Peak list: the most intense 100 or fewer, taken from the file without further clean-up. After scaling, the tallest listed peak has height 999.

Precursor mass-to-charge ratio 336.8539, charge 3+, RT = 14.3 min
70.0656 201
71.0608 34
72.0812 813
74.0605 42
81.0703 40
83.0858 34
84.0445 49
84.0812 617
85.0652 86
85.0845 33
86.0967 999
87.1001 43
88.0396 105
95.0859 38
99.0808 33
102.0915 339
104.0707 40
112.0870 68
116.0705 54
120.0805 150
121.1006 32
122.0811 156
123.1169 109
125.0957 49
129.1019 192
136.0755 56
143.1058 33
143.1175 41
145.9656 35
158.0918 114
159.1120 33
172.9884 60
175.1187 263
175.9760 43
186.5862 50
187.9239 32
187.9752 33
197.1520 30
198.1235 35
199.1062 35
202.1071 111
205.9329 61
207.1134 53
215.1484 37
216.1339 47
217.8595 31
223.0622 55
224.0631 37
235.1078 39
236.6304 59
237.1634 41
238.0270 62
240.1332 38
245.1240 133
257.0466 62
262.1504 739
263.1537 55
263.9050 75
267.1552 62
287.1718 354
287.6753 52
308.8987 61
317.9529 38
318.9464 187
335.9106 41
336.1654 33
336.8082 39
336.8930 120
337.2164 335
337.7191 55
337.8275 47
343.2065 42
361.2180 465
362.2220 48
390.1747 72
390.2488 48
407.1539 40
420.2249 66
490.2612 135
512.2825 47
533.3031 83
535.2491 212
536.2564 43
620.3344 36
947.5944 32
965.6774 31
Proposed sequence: KSFGDLVSR
Estimated confidence: very strong, 99%
Monoisotopic mass: 1007.5400 Da | Intensity explained: 54% | Backbone bonds with an ion: 6 of 8 | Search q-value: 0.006 | Organism: Homo sapiens | Measured neutral mass: 1007.540 Da
Labelled peaks:
m/z 72.0812: imm(V)
m/z 84.0812: imm(K-NH3)
m/z 85.0845: imm(K-NH3) 13C
m/z 86.0967: imm(L/I)
m/z 87.1001: imm(L/I) 13C
m/z 88.0396: imm(D)
m/z 112.0870: imm(R-NH3)
m/z 120.0805: imm(F)
m/z 158.0918: y1-NH3
m/z 175.1187: y1
m/z 198.1235: b2-H2O
m/z 199.1062: b2-NH3
m/z 207.1134: internal-SF-CO
m/z 216.1339: b2
m/z 235.1078: internal-SF
m/z 245.1240: y2-NH3
m/z 262.1504: y2
m/z 263.1537: y2 13C
m/z 343.2065: y3-H2O
m/z 361.2180: y3
m/z 362.2220: y3 13C
m/z 407.1539: internal-SFGD
m/z 420.2249: b4
m/z 535.2491: b5
m/z 536.2564: b5 13C

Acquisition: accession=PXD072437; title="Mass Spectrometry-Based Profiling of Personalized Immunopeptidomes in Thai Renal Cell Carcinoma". The sample comes from Homo sapiens. Conditions of this sample: material: kidney tumour tissue; clinical group: renal cell carcinoma; extract: HLA class I immunopeptides (W6/32 immunoprecipitation); fraction: 1. Protease treatment was omitted before the peptides were measured. Recorded on Q Exactive HF.